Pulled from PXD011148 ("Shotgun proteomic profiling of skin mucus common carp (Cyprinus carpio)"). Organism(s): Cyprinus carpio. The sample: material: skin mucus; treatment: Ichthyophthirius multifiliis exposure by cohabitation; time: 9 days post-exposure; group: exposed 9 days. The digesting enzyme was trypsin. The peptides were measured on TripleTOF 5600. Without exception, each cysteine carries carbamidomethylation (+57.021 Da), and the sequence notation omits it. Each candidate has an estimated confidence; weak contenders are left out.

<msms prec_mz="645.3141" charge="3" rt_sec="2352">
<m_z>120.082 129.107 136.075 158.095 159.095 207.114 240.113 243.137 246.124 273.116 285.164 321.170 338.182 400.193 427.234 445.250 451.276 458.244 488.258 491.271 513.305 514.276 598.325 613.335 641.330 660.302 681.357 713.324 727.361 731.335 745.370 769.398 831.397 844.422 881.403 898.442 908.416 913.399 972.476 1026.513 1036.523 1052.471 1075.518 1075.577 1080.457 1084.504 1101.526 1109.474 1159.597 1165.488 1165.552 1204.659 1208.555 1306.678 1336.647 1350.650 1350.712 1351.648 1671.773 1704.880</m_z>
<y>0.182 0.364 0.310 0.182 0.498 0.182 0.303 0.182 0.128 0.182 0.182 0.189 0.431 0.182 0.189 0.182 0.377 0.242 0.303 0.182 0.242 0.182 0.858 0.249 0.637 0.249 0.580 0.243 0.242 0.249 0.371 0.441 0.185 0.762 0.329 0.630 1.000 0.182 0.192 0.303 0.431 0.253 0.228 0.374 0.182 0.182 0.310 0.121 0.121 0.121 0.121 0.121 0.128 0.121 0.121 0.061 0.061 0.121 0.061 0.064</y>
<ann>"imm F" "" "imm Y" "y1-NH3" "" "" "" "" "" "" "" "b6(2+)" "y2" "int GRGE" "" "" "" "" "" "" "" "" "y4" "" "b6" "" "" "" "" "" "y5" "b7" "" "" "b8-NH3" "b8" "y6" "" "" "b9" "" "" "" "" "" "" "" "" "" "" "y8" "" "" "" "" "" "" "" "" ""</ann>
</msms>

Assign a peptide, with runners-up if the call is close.
LGRGEQQEQYM(+15.99)FLYR (confidence 99%)

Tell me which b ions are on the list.
b6, b7, b8 and b9.